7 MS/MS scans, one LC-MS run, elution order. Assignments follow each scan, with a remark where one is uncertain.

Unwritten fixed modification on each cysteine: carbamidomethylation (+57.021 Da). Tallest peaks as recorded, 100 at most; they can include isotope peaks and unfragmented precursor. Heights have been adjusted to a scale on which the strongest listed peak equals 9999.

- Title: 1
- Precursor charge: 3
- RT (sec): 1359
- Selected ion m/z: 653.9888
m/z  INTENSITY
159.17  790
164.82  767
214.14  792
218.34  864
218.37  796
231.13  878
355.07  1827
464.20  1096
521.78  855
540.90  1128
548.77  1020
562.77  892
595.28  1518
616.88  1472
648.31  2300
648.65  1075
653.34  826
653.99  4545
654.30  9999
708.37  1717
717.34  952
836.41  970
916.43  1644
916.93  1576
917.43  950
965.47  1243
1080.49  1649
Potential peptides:
* KGVNEHSKDEQLEQYR (prob. 90%)
Explained intensity: 43% | Source protein: Catalase (BATR1942_17545, A0ABM5M350)
Matched peaks:
- b_10^2+, 562.77
- y_4, 595.28
- y_10^2+, 648.31
- parent^3+, 653.99
- y_5, 708.37
- y_6, 836.41
- y_15^2+, 916.43
- y_15^2+ isotope, 916.93
- y_15^2+ 2nd isotope, 917.43
- y_7, 965.47
- y_8, 1080.49

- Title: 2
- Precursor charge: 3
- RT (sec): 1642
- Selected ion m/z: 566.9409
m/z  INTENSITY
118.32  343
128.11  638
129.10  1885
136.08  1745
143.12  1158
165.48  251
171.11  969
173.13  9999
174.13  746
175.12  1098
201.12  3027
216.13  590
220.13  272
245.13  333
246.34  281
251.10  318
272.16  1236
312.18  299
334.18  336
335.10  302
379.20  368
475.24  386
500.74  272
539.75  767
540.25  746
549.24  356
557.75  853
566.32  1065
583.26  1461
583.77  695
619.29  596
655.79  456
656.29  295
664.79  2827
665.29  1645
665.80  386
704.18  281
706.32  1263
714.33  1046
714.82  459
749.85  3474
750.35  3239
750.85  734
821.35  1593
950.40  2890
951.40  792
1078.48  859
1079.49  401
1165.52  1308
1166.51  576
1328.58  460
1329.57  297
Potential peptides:
* TVAVYSKEDSGSYHR (prob. 99%)
Explained intensity: 86% | Source protein: Pyruvate carboxylase (BATR1942_05205, A0ABM5LVT0)
Matched peaks:
- imm. Y, 136.08
- int. VA-CO, 143.12
- int. VA, 171.11
- a_2, 173.13
- a_2 isotope, 174.13
- y_1, 175.12
- b_2, 201.12
- int. SK, 216.13
- int. YS, 251.10
- b_3, 272.16
- y_2, 312.18
- int. AVY, 334.18
- int. YSK, 379.20
- y_3, 475.24
- y_9^2+, 539.75
- y_9^2+ isotope, 540.25
- y_10^2+, 583.26
- y_10^2+ isotope, 583.77
- y_5, 619.29
- y_11-H2O^2+, 655.79
- y_11-H2O^2+ isotope, 656.29
- y_11^2+, 664.79
- y_11^2+ isotope, 665.29
- y_11^2+ 2nd isotope, 665.80
- y_6, 706.32
- y_12^2+, 714.33
- y_13^2+, 749.85
- y_13^2+ isotope, 750.35
- y_13^2+ 2nd isotope, 750.85
- y_7, 821.35
- y_8, 950.40
- y_8 isotope, 951.40
- y_9, 1078.48
- y_9 isotope, 1079.49
- y_10, 1165.52
- y_11, 1328.58

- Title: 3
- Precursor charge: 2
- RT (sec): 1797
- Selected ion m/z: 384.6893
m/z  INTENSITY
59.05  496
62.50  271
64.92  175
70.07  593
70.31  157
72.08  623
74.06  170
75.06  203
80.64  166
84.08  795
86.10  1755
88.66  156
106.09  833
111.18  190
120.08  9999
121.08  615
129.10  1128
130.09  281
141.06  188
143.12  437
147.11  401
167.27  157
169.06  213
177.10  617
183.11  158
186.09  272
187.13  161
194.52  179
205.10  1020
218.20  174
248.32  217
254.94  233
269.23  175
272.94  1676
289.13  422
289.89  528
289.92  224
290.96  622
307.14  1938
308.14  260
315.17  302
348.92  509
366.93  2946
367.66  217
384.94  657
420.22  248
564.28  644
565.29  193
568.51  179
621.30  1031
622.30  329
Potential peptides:
* FGGSICK (prob. 99%)
Explained intensity: 61%
Matched peaks:
- imm. K-NH3, 84.08
- imm. L/I, 86.10
- imm. F, 120.08
- imm. F isotope, 121.08
- y_1-H2O, 129.10
- y_1-NH3, 130.09
- y_1, 147.11
- a_2, 177.10
- b_2, 205.10
- y_2-H2O, 289.13
- y_2, 307.14
- y_2 isotope, 308.14
- int. GGSI, 315.17
- y_3, 420.22
- y_5, 564.28
- y_5 isotope, 565.29
- y_6, 621.30
- y_6 isotope, 622.30

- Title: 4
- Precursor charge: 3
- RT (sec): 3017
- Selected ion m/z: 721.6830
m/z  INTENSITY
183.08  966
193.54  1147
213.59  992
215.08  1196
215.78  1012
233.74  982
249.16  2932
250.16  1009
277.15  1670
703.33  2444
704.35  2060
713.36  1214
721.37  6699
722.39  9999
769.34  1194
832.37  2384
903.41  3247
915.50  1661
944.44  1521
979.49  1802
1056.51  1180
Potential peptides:
* LYEEAAKQAQQAEGAGNAEGK (prob. 60%)
Matched peaks:
- a_2, 249.16
- a_2 isotope, 250.16
- b_2, 277.15
- y_8, 703.33
- y_9, 832.37
- y_10, 903.41

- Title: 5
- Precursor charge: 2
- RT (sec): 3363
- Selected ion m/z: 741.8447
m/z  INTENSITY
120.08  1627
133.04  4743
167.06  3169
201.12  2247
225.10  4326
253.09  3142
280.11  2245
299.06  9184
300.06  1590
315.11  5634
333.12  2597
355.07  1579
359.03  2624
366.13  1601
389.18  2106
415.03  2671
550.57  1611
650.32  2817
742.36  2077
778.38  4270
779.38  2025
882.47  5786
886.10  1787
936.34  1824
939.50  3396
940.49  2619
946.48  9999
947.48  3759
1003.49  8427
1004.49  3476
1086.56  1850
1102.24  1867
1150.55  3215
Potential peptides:
* ATCFGPAGATGVM(ox)AR (prob. 90%)
Explained intensity: 57% | Source protein: Probable cytosol aminopeptidase (pepA, A0ABN3ZFQ5)
Matched peaks:
- imm. F, 120.08
- imm. C(cam), 133.04
- b_3-H2O, 315.11
- b_3, 333.12
- y_6, 650.32
- y_8, 778.38
- y_10-CH4SO, 882.47
- y_11-CH4SO, 939.50
- y_11-CH4SO isotope, 940.49
- y_10, 946.48
- y_10 isotope, 947.48
- y_11, 1003.49
- y_11 isotope, 1004.49
- y_12-CH4SO, 1086.56
- y_12, 1150.55

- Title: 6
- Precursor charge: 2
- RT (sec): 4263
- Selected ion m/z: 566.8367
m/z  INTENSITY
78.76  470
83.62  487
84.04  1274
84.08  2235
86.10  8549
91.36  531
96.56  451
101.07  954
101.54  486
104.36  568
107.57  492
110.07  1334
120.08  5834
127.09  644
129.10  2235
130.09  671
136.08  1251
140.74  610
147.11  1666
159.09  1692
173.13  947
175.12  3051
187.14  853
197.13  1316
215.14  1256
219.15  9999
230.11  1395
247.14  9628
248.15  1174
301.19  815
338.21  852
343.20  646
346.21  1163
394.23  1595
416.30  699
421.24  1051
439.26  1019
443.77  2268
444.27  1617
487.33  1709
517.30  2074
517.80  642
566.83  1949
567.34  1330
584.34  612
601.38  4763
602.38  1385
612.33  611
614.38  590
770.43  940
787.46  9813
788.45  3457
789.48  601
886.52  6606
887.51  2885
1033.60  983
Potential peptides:
* VFVWNAIKR (prob. 99%)
Explained intensity: 75% | Source protein: Nod factor export ATP-binding protein I (BATR1942_00940, A0ABM5LTR4)
Matched peaks:
- imm. K-NH3, 84.08
- imm. L/I, 86.10
- imm. F, 120.08
- imm. W, 159.09
- y_1, 175.12
- a_2, 219.15
- b_2, 247.14
- b_2 isotope, 248.15
- y_5^2+, 301.19
- b_3, 346.21
- y_6^2+, 394.23
- y_3, 416.30
- y_7^2+, 443.77
- y_7^2+ isotope, 444.27
- y_4, 487.33
- y_8^2+, 517.30
- y_8^2+ isotope, 517.80
- parent^2+, 566.83
- parent^2+ isotope, 567.34
- y_5, 601.38
- y_5 isotope, 602.38
- y_6-NH3, 770.43
- y_6, 787.46
- y_6 isotope, 788.45
- y_7, 886.52
- y_8, 1033.60

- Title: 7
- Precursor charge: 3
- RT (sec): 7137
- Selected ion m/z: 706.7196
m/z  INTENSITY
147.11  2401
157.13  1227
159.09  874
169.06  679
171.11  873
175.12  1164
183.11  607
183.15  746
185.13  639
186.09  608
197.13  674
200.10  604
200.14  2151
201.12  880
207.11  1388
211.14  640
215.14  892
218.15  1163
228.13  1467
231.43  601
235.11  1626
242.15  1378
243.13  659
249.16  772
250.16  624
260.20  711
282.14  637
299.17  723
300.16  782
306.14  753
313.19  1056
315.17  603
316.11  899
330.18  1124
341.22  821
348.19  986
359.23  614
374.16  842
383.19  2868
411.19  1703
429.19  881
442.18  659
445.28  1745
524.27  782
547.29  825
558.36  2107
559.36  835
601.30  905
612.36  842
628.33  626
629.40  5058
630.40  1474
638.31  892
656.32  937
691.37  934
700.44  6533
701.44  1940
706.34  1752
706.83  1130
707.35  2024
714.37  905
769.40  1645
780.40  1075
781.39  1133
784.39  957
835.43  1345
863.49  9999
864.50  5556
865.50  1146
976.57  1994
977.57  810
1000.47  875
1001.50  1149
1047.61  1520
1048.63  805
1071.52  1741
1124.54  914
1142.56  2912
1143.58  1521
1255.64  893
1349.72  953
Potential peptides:
* EEGILGGISSGAAIYAALQVAK (prob. 99%)
Explained intensity: 68% | Source protein: Cysteine synthase (BATR1942_18975, A0ABN3ZKM5)
Matched peaks:
- y_1, 147.11
- int. AI-CO, 157.13
- int. GI, 171.11
- int. AI, 185.13
- int. GAA, 200.10
- y_2-H2O, 200.14
- y_2-NH3, 201.12
- int. YA-CO, 207.11
- y_2, 218.15
- int. QV, 228.13
- int. YA, 235.11
- int. LQ, 242.15
- int. QVA, 299.17
- int. YAA, 306.14
- int. ALQ, 313.19
- int. GGIS, 315.17
- b_3, 316.11
- int. LQV, 341.22
- int. AIY, 348.19
- b_4-H2O, 411.19
- b_4, 429.19
- y_4, 445.28
- b_5-H2O, 524.27
- y_5, 558.36
- y_5 isotope, 559.36
- y_6-NH3, 612.36
- y_6, 629.40
- y_6 isotope, 630.40
- b_7-H2O, 638.31
- b_7, 656.32
- y_7, 700.44
- y_7 isotope, 701.44
- b_8, 769.40
- y_8, 863.49
- y_8 isotope, 864.50
- y_8 2nd isotope, 865.50
- y_9, 976.57
- y_10, 1047.61
- b_12, 1071.52
- b_13-H2O, 1124.54
- b_13, 1142.56
- b_14, 1255.64
- y_14, 1349.72

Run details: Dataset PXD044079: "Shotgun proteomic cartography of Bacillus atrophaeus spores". The origin of the sample is Bacillus atrophaeus ATCC 9372. Recorded for this sample: strain: ATCC 9372; material: spores; extract: SDS-PAGE single band, trypsin digest. Proteins were cut into peptides with trypsin. Source instrument: Q Exactive HF.